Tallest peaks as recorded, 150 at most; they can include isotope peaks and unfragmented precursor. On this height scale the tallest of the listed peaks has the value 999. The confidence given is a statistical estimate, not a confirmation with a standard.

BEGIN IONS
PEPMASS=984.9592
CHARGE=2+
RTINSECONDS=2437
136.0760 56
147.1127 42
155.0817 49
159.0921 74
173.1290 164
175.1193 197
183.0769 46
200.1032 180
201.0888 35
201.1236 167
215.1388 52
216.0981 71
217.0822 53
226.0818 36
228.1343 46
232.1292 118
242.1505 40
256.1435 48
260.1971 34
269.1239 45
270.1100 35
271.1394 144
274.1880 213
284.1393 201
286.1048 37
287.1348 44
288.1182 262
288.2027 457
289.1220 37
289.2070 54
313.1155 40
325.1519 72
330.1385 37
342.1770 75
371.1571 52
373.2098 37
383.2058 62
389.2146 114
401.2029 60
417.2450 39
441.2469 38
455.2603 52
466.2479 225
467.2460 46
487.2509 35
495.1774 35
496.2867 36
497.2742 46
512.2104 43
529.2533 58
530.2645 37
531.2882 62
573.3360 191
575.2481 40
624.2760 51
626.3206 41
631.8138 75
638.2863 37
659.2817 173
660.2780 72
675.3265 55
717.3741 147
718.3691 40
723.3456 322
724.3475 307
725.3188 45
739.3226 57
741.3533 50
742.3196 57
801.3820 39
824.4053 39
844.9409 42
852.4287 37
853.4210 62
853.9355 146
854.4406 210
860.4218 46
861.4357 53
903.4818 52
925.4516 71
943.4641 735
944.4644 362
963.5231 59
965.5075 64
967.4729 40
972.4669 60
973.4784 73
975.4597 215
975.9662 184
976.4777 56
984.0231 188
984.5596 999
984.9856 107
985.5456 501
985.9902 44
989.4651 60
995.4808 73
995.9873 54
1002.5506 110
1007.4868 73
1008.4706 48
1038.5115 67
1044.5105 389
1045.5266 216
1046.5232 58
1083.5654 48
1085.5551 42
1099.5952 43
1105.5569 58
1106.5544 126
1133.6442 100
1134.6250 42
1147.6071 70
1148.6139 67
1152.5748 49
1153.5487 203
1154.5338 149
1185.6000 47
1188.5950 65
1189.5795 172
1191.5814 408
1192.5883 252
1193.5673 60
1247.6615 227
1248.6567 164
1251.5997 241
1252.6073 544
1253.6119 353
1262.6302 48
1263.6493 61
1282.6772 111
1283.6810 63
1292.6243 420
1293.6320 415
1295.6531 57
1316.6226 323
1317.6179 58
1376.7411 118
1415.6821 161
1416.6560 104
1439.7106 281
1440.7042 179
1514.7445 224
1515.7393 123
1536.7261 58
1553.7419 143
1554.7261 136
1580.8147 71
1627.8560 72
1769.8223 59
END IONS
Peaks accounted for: 159.0921: imm(W) | 175.1193: y1 | 183.0769: b2-NH3 | 200.1032: b2 | 269.1239: b3-H2O | 270.1100: b3-NH3 | 287.1348: b3 | 288.2027: y2 | 289.2070: y2 iso1 | 512.2104: b5-H2O | 531.2882: y5 | 659.2817: b6-H2O | 717.3741: y6 | 925.4516: y8-H2O | 943.4641: y8 | 944.4644: y8 iso1 | 1044.5105: y9 | 1191.5814: y10 | 1192.5883: y10 iso1 | 1292.6243: y11 | 1293.6320: y11 iso1 | 1439.7106: y12 | 1440.7042: y12 iso1 | 1536.7261: y13-H2O | 1554.7261: y13 | 1769.8223: y15
Possible identities: {"QASQN(deam)FTFTPEWGADLR": "moderate", "QASQ(deam)NFTFTPEWGADLR": "very weak"}
The doubt is over which residue is modified.
Source protein: Asparaginyl-tRNA synthetase (NARS2, Q96I59) | Species: Homo sapiens | Neutral mass: 1967.904 Da

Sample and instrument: Source species: Homo sapiens. The sample: run type: fraction series; strain: Hep3B; material: cells; health: hepatocellular carcinoma; method: Q Exactive, data-dependent LC-MS/MS; fraction: fraction 8. How were the ions fragmented? By HCD.